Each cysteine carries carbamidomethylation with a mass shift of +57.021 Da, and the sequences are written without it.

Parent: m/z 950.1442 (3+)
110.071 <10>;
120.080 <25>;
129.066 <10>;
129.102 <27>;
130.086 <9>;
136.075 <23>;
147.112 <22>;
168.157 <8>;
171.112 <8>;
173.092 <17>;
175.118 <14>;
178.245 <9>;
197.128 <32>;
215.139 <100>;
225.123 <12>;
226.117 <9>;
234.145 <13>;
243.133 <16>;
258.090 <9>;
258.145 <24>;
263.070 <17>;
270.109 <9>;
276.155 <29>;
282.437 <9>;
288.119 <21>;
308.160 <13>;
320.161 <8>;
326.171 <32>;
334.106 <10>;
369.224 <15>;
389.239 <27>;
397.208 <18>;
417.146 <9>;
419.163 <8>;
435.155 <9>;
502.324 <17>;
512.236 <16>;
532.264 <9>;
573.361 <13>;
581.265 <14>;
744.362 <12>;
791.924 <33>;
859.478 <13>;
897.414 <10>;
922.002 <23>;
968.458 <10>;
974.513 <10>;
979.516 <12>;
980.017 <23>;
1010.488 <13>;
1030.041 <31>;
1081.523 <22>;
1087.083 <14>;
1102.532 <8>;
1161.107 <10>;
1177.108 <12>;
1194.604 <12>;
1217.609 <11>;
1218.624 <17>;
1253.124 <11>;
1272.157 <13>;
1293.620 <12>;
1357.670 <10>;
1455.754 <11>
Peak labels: 147.112 = y1 +K, 276.155 = y2 +E, 389.239 = y3 +I, 502.324 = y4 +I, 573.361 = y5 +A, 791.924 = y14²⁺, 922.002 = y16²⁺ +FI, 979.516 = y17²⁺ +D, 1030.041 = y18²⁺ +T, 1217.609 = y21²⁺ +DM[Oxidation]L, 1253.124 = y22²⁺ +A, 243.133 = b2 +EI, 129.102 = y1-H2O, 130.086 = y1-NH3, 258.145 = y2-H2O, 225.123 = b2-H2O, 326.171 = b3-H2O, 397.208 = b4-H2O, 512.236 = b5-H2O, 1455.754 = b13-CH4SO, 215.139 = a2, 173.092 = int TA, 263.070 = int DM[Oxidation], 270.109 = int TAD-H2O, 288.119 = int TAD, 334.106 = int ADM[Oxidation], 435.155 = int TADM[Oxidation], 581.265 = int PRDPD, 120.080 = imm(F), 980.017 = y17²⁺ isotope
First choice: EITADM[Oxidation]LTDFIPRDPDSTQLAIIEK
Probability: 99%
Alternatives: nothing close
Modified residues: oxidation on M6
Formula: C124H202N30O44S
Theoretical neutral mass: 2847.4212 Da
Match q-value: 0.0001
Measured neutral mass: 2847.411 Da
Stretches of unproven order: E1-I2, D5-L7, F10-I11, P12-L20

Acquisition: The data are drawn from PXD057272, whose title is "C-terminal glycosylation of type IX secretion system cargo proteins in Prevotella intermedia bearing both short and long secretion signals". Sample source (organism): Prevotella intermedia ATCC 25611 = DSM 20706. Conditions of this sample: strain: ATCC 25611; medium: brain-heart infusion and tryptic soy broth with hemin, vitamin K and cysteine; time: 24 h growth. The protease here was trypsin. Mass spectrometer used: Orbitrap Fusion Lumos.